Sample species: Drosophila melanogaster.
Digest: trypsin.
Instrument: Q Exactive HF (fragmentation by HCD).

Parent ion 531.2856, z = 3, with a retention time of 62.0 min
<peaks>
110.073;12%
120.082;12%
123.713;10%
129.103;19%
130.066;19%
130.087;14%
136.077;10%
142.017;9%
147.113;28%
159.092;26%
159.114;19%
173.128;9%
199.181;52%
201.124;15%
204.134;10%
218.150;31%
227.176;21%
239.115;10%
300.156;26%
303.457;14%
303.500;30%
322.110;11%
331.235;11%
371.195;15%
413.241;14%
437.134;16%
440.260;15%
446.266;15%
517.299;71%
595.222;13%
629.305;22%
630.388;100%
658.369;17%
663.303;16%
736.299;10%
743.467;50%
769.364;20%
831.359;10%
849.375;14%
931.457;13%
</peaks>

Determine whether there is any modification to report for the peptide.
The answer is yes: oxidation on M5.

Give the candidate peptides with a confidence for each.
LLSSM[+15.9949]DWLIADIAK
Posterior probability: 99%

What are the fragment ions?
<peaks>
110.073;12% ?
120.082;12% ?
123.713;10% ?
129.103;19% y1-H2O
130.066;19% ?
130.087;14% y1-NH3
136.077;10% ?
142.017;9% ?
147.113;28% y1
159.092;26% Imm-W
159.114;19% ?
173.128;9% ?
199.181;52% a2
201.124;15% y2-NH3
204.134;10% ?
218.150;31% y2
227.176;21% b2
239.115;10% ?
300.156;26% internal IAD
303.457;14% ?
303.500;30% ?
322.110;11% internal SSM[+15.9949]
331.235;11% y3
371.195;15% internal ADIA
413.241;14% internal LIAD
437.134;16% internal SSM[+15.9949]D
440.260;15% ?
446.266;15% y4
517.299;71% y5
595.222;13% ?
629.305;22% ?
630.388;100% y6
658.369;17% ?
663.303;16% b6
736.299;10% ?
743.467;50% y7
769.364;20% ?
831.359;10% ?
849.375;14% b7
931.457;13% ?
</peaks>

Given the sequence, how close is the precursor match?
Expected m/z 531.2849; deviation +1.4 ppm.

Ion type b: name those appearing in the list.
b2, b6 and b7.

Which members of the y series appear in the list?
y1, y2, y3, y4, y5, y6 and y7.